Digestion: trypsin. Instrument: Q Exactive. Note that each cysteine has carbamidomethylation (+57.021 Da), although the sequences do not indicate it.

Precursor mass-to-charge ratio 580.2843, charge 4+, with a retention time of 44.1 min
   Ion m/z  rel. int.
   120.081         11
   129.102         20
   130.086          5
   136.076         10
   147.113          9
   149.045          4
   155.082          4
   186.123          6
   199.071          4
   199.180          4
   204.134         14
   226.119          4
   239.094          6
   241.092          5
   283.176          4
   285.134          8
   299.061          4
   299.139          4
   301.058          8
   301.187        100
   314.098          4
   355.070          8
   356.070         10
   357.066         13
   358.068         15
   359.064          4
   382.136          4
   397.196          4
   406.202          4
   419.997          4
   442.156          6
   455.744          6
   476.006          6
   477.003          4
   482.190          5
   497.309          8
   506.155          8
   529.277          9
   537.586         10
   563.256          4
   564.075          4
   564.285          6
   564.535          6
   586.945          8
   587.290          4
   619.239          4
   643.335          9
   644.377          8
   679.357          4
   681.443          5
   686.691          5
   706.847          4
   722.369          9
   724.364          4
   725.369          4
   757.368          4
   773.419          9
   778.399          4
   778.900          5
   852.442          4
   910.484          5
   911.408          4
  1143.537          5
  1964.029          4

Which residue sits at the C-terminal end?
Lysine, i.e. K.

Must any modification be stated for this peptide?
Modified: yes (oxidation on M1).

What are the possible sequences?
M[+15.9949]DDQLKQSALDFHEFPVPGK - 99%

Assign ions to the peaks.
147.113,y1
204.134,y2
301.187,y3
497.309,y5
644.377,y6
773.419,y7
910.484,y8
455.744,y8^2
529.277,y9^2
643.335,y11^2
722.369,y13^2
724.364,y19^3
506.155,b4
619.239,b5
911.408,b15^2
129.102,y1-H2O
130.086,y1-NH3
186.123,y2-H2O
283.176,y3-H2O
199.071,b2-CH4SO
314.098,b3-CH4SO
442.156,b4-CH4SO
564.285,prec-CH4SO^4
155.082,internal PG
285.134,internal FH
120.081,immonium F
564.535,prec-CH4SO^4 iso1